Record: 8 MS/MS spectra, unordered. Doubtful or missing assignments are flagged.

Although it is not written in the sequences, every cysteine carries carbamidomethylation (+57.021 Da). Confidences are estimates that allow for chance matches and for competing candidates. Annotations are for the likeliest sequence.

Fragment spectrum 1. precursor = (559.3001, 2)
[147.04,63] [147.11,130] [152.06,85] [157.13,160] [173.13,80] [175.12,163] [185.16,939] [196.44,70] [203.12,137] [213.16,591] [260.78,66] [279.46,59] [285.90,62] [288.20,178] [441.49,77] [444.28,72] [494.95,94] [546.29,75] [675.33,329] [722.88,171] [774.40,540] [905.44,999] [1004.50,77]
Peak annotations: 175.12 y(1) +R, 546.29 y(4) +EIE, 675.33 y(5) +E, 774.40 y(6) +V, 905.44 y(7) +M, 1004.50 y(8) +V, 213.16 b(2) +IV, 185.16 a(2)
Candidate peptides: {"IVMVEEIER": "confident"}
Theoretical neutral mass: 1116.5849 Da

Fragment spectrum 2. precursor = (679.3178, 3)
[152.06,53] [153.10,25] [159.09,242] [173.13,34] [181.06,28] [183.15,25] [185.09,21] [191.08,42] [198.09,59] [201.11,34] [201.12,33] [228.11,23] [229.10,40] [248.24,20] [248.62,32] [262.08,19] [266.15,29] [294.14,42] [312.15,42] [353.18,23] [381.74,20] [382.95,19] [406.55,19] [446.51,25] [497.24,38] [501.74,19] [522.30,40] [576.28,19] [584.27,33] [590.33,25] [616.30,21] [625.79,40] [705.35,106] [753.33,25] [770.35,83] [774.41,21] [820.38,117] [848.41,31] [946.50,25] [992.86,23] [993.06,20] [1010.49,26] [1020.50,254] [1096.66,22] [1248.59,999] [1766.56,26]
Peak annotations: 590.33 y(5), 705.35 y(6) +D, 353.18 y(6)++, 820.38 y(7) +D, 1020.50 y(9) +SL, 576.28 y(10)++ +M, 1248.59 y(11) +P, 501.74 y(9)-H2O++, 616.30 y(11)-NH3++, 198.09 b(2)-H2O, 312.15 b(3)-NH3, 497.24 b(5)-H2O, 584.27 b(6)-H2O, 770.35 b(7)-H2O, 173.13 int. SI-CO, 201.11 int. PM-CO, 201.12 int. SI, 229.10 int. PM, 159.09 immonium W
Candidate peptides: {"QSIADSWPMSLDDSEARK": "fairly confident"}
Theoretical neutral mass: 2034.9317 Da

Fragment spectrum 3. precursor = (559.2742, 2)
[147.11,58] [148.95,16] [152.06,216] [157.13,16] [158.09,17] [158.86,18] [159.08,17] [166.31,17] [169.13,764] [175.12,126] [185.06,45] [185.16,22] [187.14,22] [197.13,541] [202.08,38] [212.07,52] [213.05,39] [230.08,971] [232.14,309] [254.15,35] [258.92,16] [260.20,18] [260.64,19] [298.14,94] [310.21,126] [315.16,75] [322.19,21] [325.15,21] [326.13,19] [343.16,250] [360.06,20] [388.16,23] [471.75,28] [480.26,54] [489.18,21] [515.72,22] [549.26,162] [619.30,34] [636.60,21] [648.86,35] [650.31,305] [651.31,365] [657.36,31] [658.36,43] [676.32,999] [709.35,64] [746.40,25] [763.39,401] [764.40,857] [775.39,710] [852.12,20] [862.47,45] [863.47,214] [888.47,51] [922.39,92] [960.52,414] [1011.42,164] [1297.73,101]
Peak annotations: 175.12 y(1) +R, 232.14 y(2) +G, 619.30 y(5) +LNC, 676.32 y(6) +G, 775.39 y(7) +V, 888.47 y(8) +I, 230.08 b(2) +DN, 343.16 b(3) +I, 158.09 y(1)-NH3, 489.18 y(4)-NH3, 212.07 b(2)-H2O, 213.05 b(2)-NH3, 325.15 b(3)-H2O, 326.13 b(3)-NH3, 709.35 b(7)-NH3, 202.08 a(2), 315.16 a(3), 388.16 int. LNC
Candidate peptides: {"DNIVGLNCGR": "confident"}
Theoretical neutral mass: 1116.5346 Da

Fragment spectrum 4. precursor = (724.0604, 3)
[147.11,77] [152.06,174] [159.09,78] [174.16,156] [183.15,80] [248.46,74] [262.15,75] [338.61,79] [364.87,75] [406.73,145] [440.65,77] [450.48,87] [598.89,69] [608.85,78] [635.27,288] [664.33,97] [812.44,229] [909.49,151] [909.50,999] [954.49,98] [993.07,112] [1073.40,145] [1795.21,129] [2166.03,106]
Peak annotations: 147.11 y(1) +K, 812.44 y(8), 406.73 y(8)++, 909.50 y(9) +P, 608.85 y(12)++ +PPL, 954.49 b(8)
Candidate peptides: {"KEPEEIEVPPLPPSAPDVVK": "tentative"}

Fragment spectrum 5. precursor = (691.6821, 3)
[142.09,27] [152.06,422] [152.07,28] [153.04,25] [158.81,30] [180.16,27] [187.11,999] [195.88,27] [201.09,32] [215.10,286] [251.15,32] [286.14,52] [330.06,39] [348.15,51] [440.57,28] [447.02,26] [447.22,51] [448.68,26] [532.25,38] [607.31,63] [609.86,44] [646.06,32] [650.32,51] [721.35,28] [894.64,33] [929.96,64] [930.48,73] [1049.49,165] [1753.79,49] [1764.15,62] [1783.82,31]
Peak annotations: 607.31 y(5), 721.35 y(6) +N, 1049.49 y(9) +AQE, 650.32 y(11)++ +HL, 929.96 y(16)++, 215.10 b(2) +DV, 286.14 b(3) +A, 447.22 b(8)-H2O++, 187.11 a(2), 201.09 int. AE, 251.15 int. IH, 348.15 int. AEF
Candidate peptides: {"DVAEFVIHLAQENPTFDK": "fairly confident"}
Theoretical neutral mass: 2072.0215 Da

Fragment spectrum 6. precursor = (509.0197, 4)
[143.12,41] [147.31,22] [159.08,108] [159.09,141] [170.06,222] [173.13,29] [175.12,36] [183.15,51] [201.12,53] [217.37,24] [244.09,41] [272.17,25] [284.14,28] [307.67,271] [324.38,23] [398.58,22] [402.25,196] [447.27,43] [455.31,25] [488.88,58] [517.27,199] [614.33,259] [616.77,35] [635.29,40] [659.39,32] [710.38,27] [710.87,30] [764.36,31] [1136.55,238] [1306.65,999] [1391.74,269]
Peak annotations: 175.12 y(1) +R, 402.25 y(4) +AVG, 517.27 y(5) +D, 614.33 y(6) +P, 307.67 y(6)++, 1136.55 b(9), 1306.65 b(11) +IG
Candidate peptides: {"FGRFDREIDIGIPDAVGR": "fairly confident"}
Theoretical neutral mass: 2032.0490 Da

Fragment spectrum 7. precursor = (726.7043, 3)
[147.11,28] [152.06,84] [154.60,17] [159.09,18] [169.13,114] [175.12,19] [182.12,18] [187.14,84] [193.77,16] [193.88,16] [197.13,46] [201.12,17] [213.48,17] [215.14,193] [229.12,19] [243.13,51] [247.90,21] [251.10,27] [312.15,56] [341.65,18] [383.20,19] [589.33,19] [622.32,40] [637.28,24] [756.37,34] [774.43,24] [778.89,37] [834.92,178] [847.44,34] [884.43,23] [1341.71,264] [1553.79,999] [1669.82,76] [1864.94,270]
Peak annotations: 175.12 y(1) +R, 1341.71 y(11), 1553.79 y(13) +PD, 834.92 y(14)++ +D, 884.43 y(15)++ +V, 1864.94 y(16) +P, 622.32 y(16)+++, 243.13 b(2) +EL, 215.14 a(2), 169.13 int. PV-CO, 197.13 int. PV, 201.12 int. SL, 312.15 int. PVD, 159.09 immonium W
Candidate peptides: {"ELAPVDPDWFYTRAASLAR": "fairly confident"}
Theoretical neutral mass: 2177.0906 Da

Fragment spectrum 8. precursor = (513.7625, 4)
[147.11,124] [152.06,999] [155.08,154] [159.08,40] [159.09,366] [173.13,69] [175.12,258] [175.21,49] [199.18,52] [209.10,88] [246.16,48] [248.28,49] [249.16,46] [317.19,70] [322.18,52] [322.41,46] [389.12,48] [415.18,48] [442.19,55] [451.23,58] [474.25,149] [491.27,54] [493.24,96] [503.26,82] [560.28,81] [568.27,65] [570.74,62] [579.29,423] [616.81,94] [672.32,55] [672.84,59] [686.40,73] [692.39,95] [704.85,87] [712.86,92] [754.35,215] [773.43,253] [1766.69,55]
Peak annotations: 147.11 y(1) +K, 491.27 y(4) +MGR, 616.81 y(10)++, 209.10 b(2) +AH, 322.18 b(3) +L, 451.23 b(4) +E, 579.29 b(5) +Q, 474.25 y(4)-NH3, 672.32 y(11)-NH3++
Candidate peptides: {"AHLEQIQEEINQQMGRK": "fairly confident"}
Theoretical neutral mass: 2051.0218 Da

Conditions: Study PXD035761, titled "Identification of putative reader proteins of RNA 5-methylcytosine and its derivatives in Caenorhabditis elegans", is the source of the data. Sample source (organism): Caenorhabditis elegans. The protein sample was treated with trypsin for digestion. Analysis was carried out on Q Exactive. The peak lists were processed by MaxQuant, which moves fragments of known charge to their 1+ m/z.